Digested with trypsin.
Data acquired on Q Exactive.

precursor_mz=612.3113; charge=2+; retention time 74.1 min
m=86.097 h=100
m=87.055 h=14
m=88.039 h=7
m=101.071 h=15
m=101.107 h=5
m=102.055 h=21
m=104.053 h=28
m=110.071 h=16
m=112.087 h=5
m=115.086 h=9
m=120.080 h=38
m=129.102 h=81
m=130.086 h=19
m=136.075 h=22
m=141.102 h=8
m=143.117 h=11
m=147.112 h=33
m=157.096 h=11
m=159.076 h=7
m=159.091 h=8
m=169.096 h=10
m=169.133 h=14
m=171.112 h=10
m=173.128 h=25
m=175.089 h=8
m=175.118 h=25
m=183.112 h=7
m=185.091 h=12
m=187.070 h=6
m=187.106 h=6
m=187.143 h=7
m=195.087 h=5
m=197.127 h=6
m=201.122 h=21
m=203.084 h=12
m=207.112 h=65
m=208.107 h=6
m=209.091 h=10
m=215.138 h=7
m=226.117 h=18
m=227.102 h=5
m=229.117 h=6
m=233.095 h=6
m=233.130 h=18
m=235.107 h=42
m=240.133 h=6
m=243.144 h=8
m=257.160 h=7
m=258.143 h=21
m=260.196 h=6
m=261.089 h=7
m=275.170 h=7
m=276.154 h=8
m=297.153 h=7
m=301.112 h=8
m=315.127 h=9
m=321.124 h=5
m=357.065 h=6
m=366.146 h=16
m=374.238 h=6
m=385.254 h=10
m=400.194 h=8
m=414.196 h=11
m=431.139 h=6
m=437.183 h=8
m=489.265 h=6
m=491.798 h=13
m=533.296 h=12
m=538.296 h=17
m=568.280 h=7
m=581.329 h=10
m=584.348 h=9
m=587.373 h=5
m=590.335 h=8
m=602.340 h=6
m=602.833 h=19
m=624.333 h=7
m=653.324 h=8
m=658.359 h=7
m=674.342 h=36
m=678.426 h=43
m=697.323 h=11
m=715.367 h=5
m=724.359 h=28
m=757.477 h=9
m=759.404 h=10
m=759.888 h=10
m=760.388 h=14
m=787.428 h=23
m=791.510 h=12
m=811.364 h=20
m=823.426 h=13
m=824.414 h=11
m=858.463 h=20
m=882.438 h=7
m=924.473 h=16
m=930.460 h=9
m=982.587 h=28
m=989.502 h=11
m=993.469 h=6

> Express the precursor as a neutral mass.
Computed: 1222.608 Da. Method: (m/z − 1.00728) × 2.

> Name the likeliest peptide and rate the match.
SFMALGQDVQK, very likely, 90%

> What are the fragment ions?
imm. L/I = 86.10; y_1-H2O = 129.10; a_2 = 207.11; b_2 = 235.11; imm. F = 120.08; y_6 = 674.34; y_1 = 147.11; imm. M = 104.05; y_7 = 787.43; y_2-NH3 = 258.14; y_8 = 858.46; y_1-NH3 = 130.09; b_3 = 366.15; imm. Q = 101.07; y_9 = 989.50; internal LGQD = 414.20; b_4 = 437.18; internal GQD = 301.11; y_2-H2O = 257.16; y_2 = 275.17; imm. D = 88.04; y_3 = 374.24; y_4 = 489.27; imm. K = 101.11